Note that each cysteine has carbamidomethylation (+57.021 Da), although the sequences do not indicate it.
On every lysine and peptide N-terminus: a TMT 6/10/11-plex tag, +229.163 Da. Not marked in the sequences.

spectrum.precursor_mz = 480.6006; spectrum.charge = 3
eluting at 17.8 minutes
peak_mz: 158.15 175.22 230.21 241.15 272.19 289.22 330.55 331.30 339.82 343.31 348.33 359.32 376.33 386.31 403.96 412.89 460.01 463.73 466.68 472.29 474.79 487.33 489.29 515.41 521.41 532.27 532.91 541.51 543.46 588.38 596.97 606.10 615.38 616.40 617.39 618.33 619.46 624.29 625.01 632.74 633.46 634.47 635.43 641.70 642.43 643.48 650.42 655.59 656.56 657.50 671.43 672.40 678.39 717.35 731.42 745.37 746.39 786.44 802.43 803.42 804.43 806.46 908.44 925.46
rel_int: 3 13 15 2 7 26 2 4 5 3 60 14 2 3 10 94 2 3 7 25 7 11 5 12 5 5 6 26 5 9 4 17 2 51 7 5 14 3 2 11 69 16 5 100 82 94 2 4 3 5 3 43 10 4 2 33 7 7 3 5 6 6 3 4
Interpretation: EQEEYKR
Confidence: 0.95
Modified residues: only the fixed ones
Chemical formula: C57[13C]8H104N14[15N]2O20
Precursor mass error: -1.5 ppm
Intensity explained: 42%
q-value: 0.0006
Precursor neutral mass: 1438.780 Da
Stretches of unproven order: none
Fragment annotation: 158.15 y_1-NH3 | 175.22 y_1 | 331.30 a_1 | 348.33 y_3++ | 359.32 b_1 | 403.96 y_4-H2O++ | 412.89 y_4++ | 487.33 b_2 | 515.41 y_2-NH3 | 541.51 y_6++ | 588.38 a_3 | 616.40 b_3 | 617.39 b_3 M+1 | 633.46 b_6++ | 678.39 y_3-NH3 | 745.37 b_4 | 746.39 b_4 M+1 | 908.44 b_5

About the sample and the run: Taxonomy: Homo sapiens. Conditions of this sample: fraction: 5. Protein cleavage by trypsin. How were the spectra acquired? On Orbitrap Fusion Lumos, using CID. MS2 resolution: low (0.5 m/z tolerance).